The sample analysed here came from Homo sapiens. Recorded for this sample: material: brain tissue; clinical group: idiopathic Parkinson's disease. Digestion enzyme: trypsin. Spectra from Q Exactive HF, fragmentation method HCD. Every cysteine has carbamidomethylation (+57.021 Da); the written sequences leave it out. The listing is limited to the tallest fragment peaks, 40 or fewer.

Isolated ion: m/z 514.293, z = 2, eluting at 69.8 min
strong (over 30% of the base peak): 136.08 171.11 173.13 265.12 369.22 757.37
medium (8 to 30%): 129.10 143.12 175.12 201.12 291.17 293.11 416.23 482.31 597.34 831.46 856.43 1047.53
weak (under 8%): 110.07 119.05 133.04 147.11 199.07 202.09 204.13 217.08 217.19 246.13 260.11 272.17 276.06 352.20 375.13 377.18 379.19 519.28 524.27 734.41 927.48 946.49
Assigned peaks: 147.11: y1 +K, 204.13: y2 +G, 291.17: y3 +S, 129.10: y1-18
Best hit: LPAEGLVGSGK (likely)
Observed mass: 1026.571 Da
Probably mixed in: YESLTDPSKLDSGK (3+, m/z 513.92): 293.11: b2, 519.28: y5, 734.41: y7, 831.46: y8, 1047.53: y10